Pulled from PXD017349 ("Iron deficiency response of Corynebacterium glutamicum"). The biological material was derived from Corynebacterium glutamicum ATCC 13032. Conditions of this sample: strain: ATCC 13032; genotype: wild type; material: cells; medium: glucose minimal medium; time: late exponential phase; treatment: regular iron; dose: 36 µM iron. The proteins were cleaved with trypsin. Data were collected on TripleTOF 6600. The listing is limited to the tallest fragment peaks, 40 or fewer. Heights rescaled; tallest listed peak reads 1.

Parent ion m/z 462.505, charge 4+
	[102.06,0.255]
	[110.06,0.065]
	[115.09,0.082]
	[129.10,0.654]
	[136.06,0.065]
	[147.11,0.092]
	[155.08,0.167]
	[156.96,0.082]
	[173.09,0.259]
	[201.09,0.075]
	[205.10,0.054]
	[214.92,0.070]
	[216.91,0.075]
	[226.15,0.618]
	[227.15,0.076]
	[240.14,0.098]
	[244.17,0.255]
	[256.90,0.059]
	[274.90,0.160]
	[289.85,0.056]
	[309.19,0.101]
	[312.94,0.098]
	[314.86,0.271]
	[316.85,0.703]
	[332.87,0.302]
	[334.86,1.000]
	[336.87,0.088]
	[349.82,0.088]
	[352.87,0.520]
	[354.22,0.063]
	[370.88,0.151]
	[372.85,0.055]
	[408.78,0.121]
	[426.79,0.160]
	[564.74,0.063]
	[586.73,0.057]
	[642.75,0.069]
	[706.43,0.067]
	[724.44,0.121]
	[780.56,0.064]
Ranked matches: {"AEPQKQESPKPGTPKPK": "90%"}
Modifications: none | Intensity explained: 32% | Backbone bonds with an ion: 4 of 16 | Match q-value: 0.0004 | Observed mass: 1845.991 Da | Residues the ladder does not order: A1-E2, P3-K10, P11-K15
What each peak is:
| m/z | ion |
|---|---|
| 102.06 | imm. E |
| 129.10 | y1-H2O |
| 147.11 | y1 |
| 173.09 | a2 |
| 201.09 | b2 |
| 226.15 | y2-H2O |
| 244.17 | y2 |
| 706.43 | y7-H2O |
| 724.44 | y7 |